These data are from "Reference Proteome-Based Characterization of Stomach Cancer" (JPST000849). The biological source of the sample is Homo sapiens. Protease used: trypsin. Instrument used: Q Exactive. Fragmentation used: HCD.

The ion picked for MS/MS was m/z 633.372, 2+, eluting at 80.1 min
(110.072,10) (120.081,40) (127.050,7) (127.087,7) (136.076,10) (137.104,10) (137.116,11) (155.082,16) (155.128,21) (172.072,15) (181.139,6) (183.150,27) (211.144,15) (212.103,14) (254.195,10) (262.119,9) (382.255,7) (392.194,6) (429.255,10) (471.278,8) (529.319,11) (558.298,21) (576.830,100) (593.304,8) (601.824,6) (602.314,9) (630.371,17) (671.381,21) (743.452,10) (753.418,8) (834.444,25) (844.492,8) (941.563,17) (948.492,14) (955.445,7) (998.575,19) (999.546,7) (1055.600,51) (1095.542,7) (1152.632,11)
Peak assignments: 120.081 imm(F), 127.087 int. PG-CO, 137.116 y1-H2O+, 155.082 int. PG, 155.128 y1+, 183.150 a2+, 211.144 b2+, 212.103 int. PGG, 254.195 y2+, 382.255 y3+, 471.278 y8++, 529.319 y4+, 576.830 y11++, 630.371 y5+, 743.452 y6+, 844.492 y7+, 941.563 y8+, 998.575 y9+, 1055.600 y10+, 1152.632 y11+
Candidate sequences:
1) LPGGPTLTFQVK[Label:13C(6)15N(2)] [99%]
Calculated monoisotopic mass: 1264.7271 Da | Bonds covered: 11 of 11 | Organism: Homo sapiens | Measured neutral mass: 1264.729 Da | Stretches of unproven order: none